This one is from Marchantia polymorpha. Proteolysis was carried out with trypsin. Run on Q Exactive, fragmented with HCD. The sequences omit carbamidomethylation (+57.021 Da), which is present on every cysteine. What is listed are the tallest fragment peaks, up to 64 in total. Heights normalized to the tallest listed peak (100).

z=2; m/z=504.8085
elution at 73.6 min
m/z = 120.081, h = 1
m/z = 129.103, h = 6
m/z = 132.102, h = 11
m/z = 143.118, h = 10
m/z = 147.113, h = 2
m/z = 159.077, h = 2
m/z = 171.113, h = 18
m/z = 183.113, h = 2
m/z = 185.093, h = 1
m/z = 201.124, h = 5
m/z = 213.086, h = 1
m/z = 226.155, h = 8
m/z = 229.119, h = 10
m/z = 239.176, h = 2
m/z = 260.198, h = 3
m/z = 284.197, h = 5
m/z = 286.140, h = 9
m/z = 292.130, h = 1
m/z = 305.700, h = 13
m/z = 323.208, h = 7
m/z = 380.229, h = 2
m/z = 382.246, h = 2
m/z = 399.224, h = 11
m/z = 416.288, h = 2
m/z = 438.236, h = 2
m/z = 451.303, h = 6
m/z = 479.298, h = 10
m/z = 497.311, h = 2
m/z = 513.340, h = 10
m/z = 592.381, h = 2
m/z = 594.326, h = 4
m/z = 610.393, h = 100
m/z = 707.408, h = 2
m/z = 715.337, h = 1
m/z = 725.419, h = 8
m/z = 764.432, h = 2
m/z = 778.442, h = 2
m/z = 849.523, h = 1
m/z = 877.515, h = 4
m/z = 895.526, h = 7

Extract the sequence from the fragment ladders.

The precursor is at m/z 504.8085, its charge is 2+, and its neutral mass is 1007.602 Da.

y series, reading in from the C-terminus, initial value water plus a proton (19.018):
y1 132.102: +113.084 = L/I
y 416.288: +284.186 = a mass that would fit K + R
y 513.340: +97.052 = P
y 610.393: +97.053 = P
y 725.419: +115.026 = D
y 895.526: +170.107 = a mass that would fit A + V, or G + L/I
Going from the last y ion to the whole peptide (MH+): 113.08 = L/I

From a start of one proton (1.007), the b ions read from the N-terminal end:
b2 171.113: +170.106 = a mass that would fit A + V, or G + L/I
b3 284.197: +113.084 = L/I
b4 399.224: +115.027 = D
b 778.442: +379.218 = unidentified residues
b 877.515: +99.073 = V
Step from the last b ion to MH+ less water: 113.08 = L/I

Given the precursor mass, the b ion at 171.113 and the y ion at 895.526 break bonds that are 57.02 apart: G
Given the precursor mass, the b ion at 778.442 and the y ion at 416.288 break bonds that are 185.11 apart: a mass that would fit G + K

What the steps support is LGLDPP{185.11}VL; they leave the rest open. Read L as L or I.

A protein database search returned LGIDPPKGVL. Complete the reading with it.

KG weighs 185.116, for the gap of 185.11.
Peptide mass: 1007.602 Da (calculated).

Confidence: 99%
Peak assignments: 610.393: y(6), 171.113: b(2), 305.700: y(6)++, 132.102: y(1), 399.224: b(4), 143.118: a(2), 513.340: y(5), 479.298: int. PPKGV, 229.119: int. ID, 286.140: int. GID, 725.419: y(7), 226.155: int. PK, 323.208: int. PPK, 895.526: y(9), 284.197: b(3), 201.124: int. ID-CO, 877.515: b(9), 778.442: b(8), 382.246: int. PKGV, 380.229: int. PPKG, 416.288: y(4), 438.236: int. DPPK, 707.408: y(7)-H2O, 213.086: int. DP, 849.523: a(9), 185.093: int. DP-CO